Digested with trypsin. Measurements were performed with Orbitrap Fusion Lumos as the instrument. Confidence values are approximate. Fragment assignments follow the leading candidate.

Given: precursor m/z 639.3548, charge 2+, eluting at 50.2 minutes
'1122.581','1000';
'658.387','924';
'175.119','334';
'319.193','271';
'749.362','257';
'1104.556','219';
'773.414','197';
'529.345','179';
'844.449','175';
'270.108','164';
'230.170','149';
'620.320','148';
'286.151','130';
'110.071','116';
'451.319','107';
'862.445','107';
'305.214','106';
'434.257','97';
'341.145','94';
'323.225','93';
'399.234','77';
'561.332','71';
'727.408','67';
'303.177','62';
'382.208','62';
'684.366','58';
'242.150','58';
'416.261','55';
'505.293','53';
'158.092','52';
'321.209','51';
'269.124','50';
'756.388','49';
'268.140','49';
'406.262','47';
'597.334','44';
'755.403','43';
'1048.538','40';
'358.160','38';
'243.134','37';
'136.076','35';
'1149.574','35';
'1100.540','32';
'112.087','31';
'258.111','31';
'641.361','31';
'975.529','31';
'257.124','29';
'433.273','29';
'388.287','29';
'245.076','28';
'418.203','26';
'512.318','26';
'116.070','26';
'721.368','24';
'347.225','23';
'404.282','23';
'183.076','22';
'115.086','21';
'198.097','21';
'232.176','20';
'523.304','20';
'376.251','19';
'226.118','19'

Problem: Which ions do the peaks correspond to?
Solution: 112.09 = immonium R-NH3 | 158.09 = y1-NH3 | 175.12 = y1 | 242.15 = int. LQ | 243.13 = int. EI | 245.08 = int. N[Deamidated]E | 286.15 = y2-NH3 | 303.18 = y2 | 305.21 = whole tag | 358.16 = int. N[Deamidated]EI | 399.23 = y3-NH3 | 406.26 = a1 | 416.26 = y3 | 434.26 = b1 | 505.29 = b2 | 512.32 = y4-NH3 | 529.35 = y4 | 620.32 = b3 | 641.36 = y5-NH3 | 658.39 = y5 | 721.37 = a4 | 749.36 = b4 | 755.40 = y6-H2O | 756.39 = y6-NH3 | 773.41 = y6 | 844.45 = y7 | 862.45 = b5 | 975.53 = b6

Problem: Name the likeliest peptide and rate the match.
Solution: {"[TMTpro]-EAN[Deamidated]EILQR": 0.99}